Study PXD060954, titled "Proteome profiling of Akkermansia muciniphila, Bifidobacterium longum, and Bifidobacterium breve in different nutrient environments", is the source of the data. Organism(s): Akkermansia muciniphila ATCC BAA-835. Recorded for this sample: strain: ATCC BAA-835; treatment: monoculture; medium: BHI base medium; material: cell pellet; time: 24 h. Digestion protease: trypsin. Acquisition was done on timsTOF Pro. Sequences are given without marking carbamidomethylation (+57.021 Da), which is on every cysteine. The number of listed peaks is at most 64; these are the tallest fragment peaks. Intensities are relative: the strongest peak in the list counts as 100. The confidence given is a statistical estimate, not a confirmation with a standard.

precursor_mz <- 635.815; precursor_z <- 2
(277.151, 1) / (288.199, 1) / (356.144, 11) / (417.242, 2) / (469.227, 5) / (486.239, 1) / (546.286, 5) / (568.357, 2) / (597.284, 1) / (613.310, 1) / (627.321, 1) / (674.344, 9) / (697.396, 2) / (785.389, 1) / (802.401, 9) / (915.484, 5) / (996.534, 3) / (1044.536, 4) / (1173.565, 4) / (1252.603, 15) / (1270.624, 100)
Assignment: PEELQQEELR (near certain, 99%)
Modified residues: none
Molecular formula: C53H87N15O21
Cleavages seen: 8 of 9
Taxon: Akkermansia muciniphila
Termini: one end was not made by the enzyme
Residues the ladder does not order: L9-R10
Peak annotations: y2 288.199, b3 356.144, y3 417.242, b4 469.227, y4 546.286, b5 597.284, y5 674.344, y6 802.401, y7 915.484, y8 1044.536, y9 1173.565, precursor 1270.624